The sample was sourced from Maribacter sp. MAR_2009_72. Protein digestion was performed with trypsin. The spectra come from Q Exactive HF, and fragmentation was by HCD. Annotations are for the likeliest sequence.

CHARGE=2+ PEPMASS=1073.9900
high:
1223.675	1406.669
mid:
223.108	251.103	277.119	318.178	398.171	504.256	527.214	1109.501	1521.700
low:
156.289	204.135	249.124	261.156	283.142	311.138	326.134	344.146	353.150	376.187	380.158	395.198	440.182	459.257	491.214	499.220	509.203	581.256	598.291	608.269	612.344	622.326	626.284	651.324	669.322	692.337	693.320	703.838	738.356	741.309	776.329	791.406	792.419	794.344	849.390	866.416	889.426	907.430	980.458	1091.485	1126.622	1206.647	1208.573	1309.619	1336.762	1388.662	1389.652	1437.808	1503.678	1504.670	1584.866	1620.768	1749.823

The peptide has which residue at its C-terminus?
Residue: lysine (K).

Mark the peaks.
  204.135 y2
  223.108 a2
  249.124 internal-FE-CO
  251.103 b2
  261.156 y3
  277.119 internal-FE
  283.142 internal-YF-CO
  311.138 internal-YF
  318.178 y4
  326.134 internal-EVD-H2O
  344.146 internal-EVD
  376.187 internal-FEV
  380.158 b3-H2O
  398.171 b3
  440.182 internal-YFE
  491.214 internal-FEVD
  499.220 a4
  504.256 y5
  509.203 b4-H2O
  527.214 b4
  598.291 a5
  608.269 b5-H2O
  626.284 b5
  651.324 y6
  669.322 internal-PTVENQ
  703.838 y13^2
  738.356 y7
  741.309 b6
  849.390 y8-NH3
  866.416 y8
  980.458 y9
  1091.485 y10-H2O
  1109.501 y10
  1208.573 y11
  1309.619 y12
  1388.662 y13-H2O
  1389.652 y13-NH3
  1406.669 y13
  1503.678 y14-H2O
  1504.670 y14-NH3
  1521.700 y14
  1620.768 y15
  1749.823 y16

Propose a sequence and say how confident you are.
SYFEVDPTVENQSFWGGGK
Probability: 99%
Probably co-isolated: GASGGSFFTIPPQVQVEIASR, 2+, precursor 1074.56. Ions: y10 1126.622, y11 1223.675, y12 1336.762, y13 1437.808, y14 1584.866